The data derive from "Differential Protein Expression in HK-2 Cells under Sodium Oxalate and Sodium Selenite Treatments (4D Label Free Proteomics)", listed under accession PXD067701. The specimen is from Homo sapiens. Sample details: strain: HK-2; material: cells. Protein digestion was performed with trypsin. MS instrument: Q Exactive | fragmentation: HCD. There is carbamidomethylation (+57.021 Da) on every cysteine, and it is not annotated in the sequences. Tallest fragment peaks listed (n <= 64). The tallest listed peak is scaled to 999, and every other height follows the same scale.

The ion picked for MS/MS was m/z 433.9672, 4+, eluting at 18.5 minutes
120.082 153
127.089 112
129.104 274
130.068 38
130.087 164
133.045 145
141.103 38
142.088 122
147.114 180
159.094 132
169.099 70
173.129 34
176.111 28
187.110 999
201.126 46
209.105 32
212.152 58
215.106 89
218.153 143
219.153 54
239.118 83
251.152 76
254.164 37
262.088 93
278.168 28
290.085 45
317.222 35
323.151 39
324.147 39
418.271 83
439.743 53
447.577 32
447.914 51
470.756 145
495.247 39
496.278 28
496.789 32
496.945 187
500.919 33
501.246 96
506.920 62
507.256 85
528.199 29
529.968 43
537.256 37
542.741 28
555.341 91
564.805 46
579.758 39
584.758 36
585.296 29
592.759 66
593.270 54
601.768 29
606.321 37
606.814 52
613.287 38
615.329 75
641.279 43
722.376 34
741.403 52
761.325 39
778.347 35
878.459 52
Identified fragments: 187.110 is a2, 129.104 is y1-H2O, 147.114 is y1, 130.087 is y1-NH3, 133.045 is C(cam) immonium, 218.153 is y2, 159.094 is W immonium, 262.088 is CE-CO internal, 555.341 is y5, 215.106 is b2, 507.256 is y12^3+ iso1, 239.118 is TH internal, 418.271 is y4, 251.152 is HL internal, 615.329 is y10^2+, 506.920 is y12^3+, 439.743 is y7^2+, 741.403 is y6, 878.459 is y7, 606.814 is y10-NH3^2+, 201.126 is y2-NH3, 564.805 is y9^2+, 290.085 is CE internal, 324.147 is HW internal, 606.321 is y10-H2O^2+, 317.222 is y3, 496.278 is y8^2+, 278.168 is y5^2+
Best match: DVCETHLHWHTVAK
P(correct): 0.99
Mods: only the fixed ones; Elemental formula: C76H113N23O22S; Monoisotopic mass: 1731.8151 Da; Bond coverage: 11 of 13; Species: Homo sapiens; Specificity: one end was not made by the enzyme; Order not fixed by the main ion series: D1-V2, C3-E4